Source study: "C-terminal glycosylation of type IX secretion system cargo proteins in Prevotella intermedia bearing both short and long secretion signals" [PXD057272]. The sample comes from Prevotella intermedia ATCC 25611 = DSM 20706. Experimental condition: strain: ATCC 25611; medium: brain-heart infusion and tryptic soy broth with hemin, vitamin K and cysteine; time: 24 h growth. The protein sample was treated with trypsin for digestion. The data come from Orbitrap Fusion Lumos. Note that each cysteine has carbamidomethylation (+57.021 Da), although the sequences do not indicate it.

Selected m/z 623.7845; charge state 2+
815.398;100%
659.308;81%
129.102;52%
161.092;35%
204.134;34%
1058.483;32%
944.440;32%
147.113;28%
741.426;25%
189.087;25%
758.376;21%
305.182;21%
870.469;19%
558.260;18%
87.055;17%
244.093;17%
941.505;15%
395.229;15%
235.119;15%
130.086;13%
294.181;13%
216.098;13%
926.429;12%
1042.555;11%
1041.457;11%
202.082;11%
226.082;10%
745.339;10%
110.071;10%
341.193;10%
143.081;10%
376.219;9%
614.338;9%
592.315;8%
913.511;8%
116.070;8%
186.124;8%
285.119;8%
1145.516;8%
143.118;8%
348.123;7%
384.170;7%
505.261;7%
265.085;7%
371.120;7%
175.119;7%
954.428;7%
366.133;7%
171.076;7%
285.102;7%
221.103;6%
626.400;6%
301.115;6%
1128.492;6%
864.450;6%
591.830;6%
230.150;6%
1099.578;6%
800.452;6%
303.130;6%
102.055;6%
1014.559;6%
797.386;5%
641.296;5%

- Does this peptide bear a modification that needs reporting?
  Yes: dioxidation on M8.

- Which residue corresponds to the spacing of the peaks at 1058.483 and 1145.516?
  Spacing 87.033 -> serine (S), residue mass 87.032.

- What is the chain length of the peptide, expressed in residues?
  Residue count: 11.

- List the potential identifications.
  #1 TSNEGVTM(diox)TFK | 0.90

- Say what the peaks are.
  147.11 [y1]; 294.18 [y2]; 395.23 [y3]; 558.26 [y4]; 659.31 [y5]; 758.38 [y6]; 815.40 [y7]; 944.44 [y8]; 1058.48 [y9]; 1145.52 [y10]; 189.09 [b2]; 303.13 [b3]; 129.10 [y1-H2O]; 130.09 [y1-NH3]; 641.30 [y5-H2O]; 797.39 [y7-H2O]; 926.43 [y8-H2O]; 1041.46 [y9-NH3]; 1128.49 [y10-NH3]; 171.08 [b2-H2O]; 285.12 [b3-H2O]; 161.09 [a2]; 202.08 [SN internal]; 216.10 [NE-CO internal]; 226.08 [NE-H2O internal]; 244.09 [NE internal]; 265.09 [TM(diox) internal]; 301.12 [NEG internal]; 348.12 [TM(diox)T-H2O internal]; 366.13 [TM(diox)T internal]; 87.06 [immonium N]; 102.06 [immonium E]